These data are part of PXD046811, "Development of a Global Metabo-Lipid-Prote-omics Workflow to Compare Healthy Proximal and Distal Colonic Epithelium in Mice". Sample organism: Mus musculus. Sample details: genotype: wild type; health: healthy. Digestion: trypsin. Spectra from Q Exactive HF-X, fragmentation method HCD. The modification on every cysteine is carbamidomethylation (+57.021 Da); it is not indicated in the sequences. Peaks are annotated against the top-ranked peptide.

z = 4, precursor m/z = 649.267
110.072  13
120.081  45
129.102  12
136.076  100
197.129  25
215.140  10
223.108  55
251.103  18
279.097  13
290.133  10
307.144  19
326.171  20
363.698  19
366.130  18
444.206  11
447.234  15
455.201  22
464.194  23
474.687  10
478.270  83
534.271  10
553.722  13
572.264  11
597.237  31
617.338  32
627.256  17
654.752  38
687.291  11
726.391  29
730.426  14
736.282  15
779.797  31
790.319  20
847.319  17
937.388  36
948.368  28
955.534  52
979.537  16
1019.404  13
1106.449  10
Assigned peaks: 307.144 [y2]; 444.206 [y3]; 572.264 [y4]; 687.291 [y5]; 847.319 [y6]; 948.368 [y7]; 474.687 [y7^2]; 1019.404 [y8]; 553.722 [y9^2]; 597.237 [y10^2]; 654.752 [y11^2]; 736.282 [y12^2]; 779.797 [y13^2]; 464.194 [b3]; 627.256 [b4]; 790.319 [b5]; 937.388 [b6]; 129.102 [y1-H2O]; 223.108 [SY-CO internal]; 251.103 [SY internal]; 279.097 [YD internal]; 366.130 [SYD internal]; 110.072 [Imm-H]; 120.081 [Imm-F]; 136.076 [Imm-Y]
Possible sequences:
#1 YYHYYFVSYDSSATCDQHCK [secure, 99%]
Calculated mass: 2593.0315 Da | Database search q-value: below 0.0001 | Protein: Cyclic GMP-AMP phosphodiesterase SMPDL3A (Smpdl3a, P70158) | Protein positions: 403-422 | Protein's organism: Mus musculus | Residues whose order the peaks leave open: Y1-H3, C19-K20
Likely also present: LTEPQLGLGSQR, charge 2, m/z 649.86; its peaks: 215.140 [b2]; 447.234 [y4]; 617.338 [y6]; 730.426 [y7]; 955.534 [y9]